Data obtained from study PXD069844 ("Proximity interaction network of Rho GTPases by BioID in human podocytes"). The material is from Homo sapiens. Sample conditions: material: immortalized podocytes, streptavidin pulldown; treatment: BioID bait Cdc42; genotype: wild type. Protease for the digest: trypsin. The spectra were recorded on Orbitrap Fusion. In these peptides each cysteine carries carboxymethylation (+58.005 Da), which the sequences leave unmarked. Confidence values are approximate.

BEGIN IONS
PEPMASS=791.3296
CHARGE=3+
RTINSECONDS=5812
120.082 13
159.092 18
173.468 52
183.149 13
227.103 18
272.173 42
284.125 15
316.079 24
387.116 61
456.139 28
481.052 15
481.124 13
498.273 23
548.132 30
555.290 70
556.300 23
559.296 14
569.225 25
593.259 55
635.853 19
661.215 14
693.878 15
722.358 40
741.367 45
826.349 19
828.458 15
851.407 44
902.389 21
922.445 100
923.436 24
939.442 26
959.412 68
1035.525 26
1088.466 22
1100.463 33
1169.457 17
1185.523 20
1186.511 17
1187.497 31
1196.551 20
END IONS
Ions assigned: y2 at 272.173 | y4 at 498.273 | y5 at 555.290 | y6 at 741.367 | y7 at 902.389 | y8 at 959.412 | y9 at 1088.466 | y10 at 1185.523 | y10++ at 593.259 | b8 at 826.349 | b9 at 939.442 | b10 at 1100.463 | b11 at 1187.497 | b11-H2O at 1169.457 | int PE at 227.103 | int PEG at 284.125 | W immonium at 159.092
Top candidate: ATGQVCHALCSPEGCWGPEPR (99%)
Molecular formula: C98H146N28O35S3; Calculated mass: 2370.9668 Da; Mass error: +0.1 ppm; Matched intensity: 46%; Cleavages seen: 11 of 20; From protein: Epidermal growth factor receptor (EGFR, P00533); Taxon: Homo sapiens; Neutral mass: 2370.967 Da; Residues whose order the peaks leave open: A1-A8, P18-E19, P20-R21